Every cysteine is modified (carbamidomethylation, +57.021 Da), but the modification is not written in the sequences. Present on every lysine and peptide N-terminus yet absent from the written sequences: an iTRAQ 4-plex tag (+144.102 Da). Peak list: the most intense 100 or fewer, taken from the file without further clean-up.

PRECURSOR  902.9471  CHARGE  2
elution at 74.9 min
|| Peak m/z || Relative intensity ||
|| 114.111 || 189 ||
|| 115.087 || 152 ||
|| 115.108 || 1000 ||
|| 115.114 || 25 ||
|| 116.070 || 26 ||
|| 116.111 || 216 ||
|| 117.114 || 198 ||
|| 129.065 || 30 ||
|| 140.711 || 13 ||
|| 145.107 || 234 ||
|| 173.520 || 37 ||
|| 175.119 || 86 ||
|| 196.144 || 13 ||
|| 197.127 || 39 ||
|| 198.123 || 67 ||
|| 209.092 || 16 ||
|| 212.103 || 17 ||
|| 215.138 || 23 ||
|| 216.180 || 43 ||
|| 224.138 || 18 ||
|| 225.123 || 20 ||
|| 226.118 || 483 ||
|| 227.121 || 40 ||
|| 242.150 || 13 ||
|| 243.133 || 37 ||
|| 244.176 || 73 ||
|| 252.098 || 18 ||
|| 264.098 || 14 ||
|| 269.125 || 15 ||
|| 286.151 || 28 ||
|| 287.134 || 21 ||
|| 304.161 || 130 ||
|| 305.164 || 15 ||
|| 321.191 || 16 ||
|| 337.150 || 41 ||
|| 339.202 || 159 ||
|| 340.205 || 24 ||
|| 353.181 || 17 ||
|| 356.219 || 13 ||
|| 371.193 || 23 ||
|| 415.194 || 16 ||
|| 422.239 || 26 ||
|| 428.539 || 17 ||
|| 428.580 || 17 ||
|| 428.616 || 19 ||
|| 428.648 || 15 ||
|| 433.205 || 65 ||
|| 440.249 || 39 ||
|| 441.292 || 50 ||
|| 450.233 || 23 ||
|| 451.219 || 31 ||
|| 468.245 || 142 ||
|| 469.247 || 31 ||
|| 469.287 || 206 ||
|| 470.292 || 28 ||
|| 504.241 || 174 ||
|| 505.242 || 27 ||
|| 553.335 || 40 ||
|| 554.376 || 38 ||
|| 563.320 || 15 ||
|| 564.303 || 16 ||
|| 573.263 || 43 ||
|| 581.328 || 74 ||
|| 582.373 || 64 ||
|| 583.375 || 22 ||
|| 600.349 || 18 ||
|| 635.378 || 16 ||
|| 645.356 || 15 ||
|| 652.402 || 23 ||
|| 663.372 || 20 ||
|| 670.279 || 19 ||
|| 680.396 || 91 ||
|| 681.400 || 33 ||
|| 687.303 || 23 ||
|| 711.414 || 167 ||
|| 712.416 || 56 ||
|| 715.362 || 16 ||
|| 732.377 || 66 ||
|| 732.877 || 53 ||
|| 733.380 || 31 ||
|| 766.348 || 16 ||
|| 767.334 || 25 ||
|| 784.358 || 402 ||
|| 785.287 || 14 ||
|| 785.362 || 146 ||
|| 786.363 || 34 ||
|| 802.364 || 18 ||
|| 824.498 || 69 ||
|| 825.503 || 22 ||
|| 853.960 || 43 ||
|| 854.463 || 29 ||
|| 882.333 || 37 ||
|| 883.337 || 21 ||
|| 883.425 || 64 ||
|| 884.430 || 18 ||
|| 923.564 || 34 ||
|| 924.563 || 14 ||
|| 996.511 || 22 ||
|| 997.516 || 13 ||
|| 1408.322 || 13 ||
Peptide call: VPQLEIVPNS[Phospho]AEER
Probability correct: 98%
Chemical formula: C72[13C]3H126N20[15N]O28P | Error: -5.2 ppm | Cleavages seen: 11 of 13 | Protein's organism: Bos taurus | Measured neutral mass: 1803.880 Da
Ions assigned: reporter at 114.11; reporter at 115.11; reporter at 115.11; reporter at 116.11; reporter at 117.11; y(1) at 175.12; VP internal at 197.13; PQ-CO internal at 198.12; PN internal at 212.10; LE-CO internal at 215.14; a(1) at 216.18; LE-H2O internal at 225.12; PQ internal at 226.12; PQ internal iso1 at 227.12; QL internal at 242.15; LE internal at 243.13; b(1) at 244.18; y(2)-H2O at 286.15; y(2)-NH3 at 287.13; y(2) at 304.16; y(2) iso1 at 305.16; PQL internal at 339.20; PQL internal iso1 at 340.21; QLE-H2O internal at 353.18; LEI internal at 356.22; QLE internal at 371.19; y(3)-H2O at 415.19; y(3) at 433.21; a(3) at 441.29; PQLE internal at 468.25; PQLE internal iso1 at 469.25; b(3) at 469.29; b(3) iso1 at 470.29; y(4) at 504.24; y(4) iso1 at 505.24; a(4) at 554.38; y(5)-H3PO4 at 573.26; PQLEI internal at 581.33; b(4) at 582.37; b(4) iso1 at 583.38; PQLEIV internal at 680.40; PQLEIV internal iso1 at 681.40; y(6)-H3PO4 at 687.30; b(5) at 711.41; b(5) iso1 at 712.42; y(13)-H3PO4²⁺ at 732.38; y(13)-H3PO4²⁺ iso1 at 732.88; y(13)-H3PO4²⁺ iso2 at 733.38; y(7)-H3PO4 at 784.36; y(6) at 785.29; y(7)-H3PO4 iso1 at 785.36; y(7)-H3PO4 iso2 at 786.36; b(6) at 824.50; b(6) iso1 at 825.50; prec-H3PO4²⁺ at 853.96; prec-H3PO4²⁺ iso1 at 854.46; y(7) at 882.33; y(7) iso1 at 883.34; y(8)-H3PO4 at 883.43; y(8)-H3PO4 iso1 at 884.43; b(7) at 923.56; b(7) iso1 at 924.56; y(9)-H3PO4 at 996.51; y(9)-H3PO4 iso1 at 997.52

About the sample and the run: Material from Homo sapiens was analysed. Conditions of this sample: material: brain vessel tissue; groups in itraq mix: control and three intracranial aneurysm subgroups (pooled). Digestion was done with trypsin. Instrument used: LTQ Orbitrap. Fragmentation used: HCD.